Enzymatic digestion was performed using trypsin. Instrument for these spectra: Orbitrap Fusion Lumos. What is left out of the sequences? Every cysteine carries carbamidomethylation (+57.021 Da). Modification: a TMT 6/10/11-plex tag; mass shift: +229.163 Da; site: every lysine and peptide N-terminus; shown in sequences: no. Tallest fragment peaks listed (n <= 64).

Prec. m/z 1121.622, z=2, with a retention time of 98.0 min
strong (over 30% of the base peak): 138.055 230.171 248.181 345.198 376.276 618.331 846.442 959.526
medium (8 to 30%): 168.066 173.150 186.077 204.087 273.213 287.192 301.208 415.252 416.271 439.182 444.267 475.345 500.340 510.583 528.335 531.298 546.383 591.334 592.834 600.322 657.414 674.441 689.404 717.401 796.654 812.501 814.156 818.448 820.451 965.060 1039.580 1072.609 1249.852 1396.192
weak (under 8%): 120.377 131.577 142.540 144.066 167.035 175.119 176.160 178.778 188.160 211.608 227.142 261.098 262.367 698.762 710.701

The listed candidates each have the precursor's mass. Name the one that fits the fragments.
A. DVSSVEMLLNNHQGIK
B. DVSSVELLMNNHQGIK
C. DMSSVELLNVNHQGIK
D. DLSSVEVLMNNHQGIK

B
Ion types: b and y; matched: 10 for A, 12 for B, 4 for C and 7 for D.

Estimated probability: 0.99
Identified fragments: 230.171 intact tag, 846.442 b6, 345.198 b1, 959.526 b7, 376.276 y1, 618.331 b4, 546.383 y3, 444.267 b2, 531.298 b3, 717.401 b5, 674.441 y4, 416.271 a2, 689.404 a5, 1072.609 b8, 818.448 a6, 1039.580 y7, 657.414 y4-17, 600.322 b4-18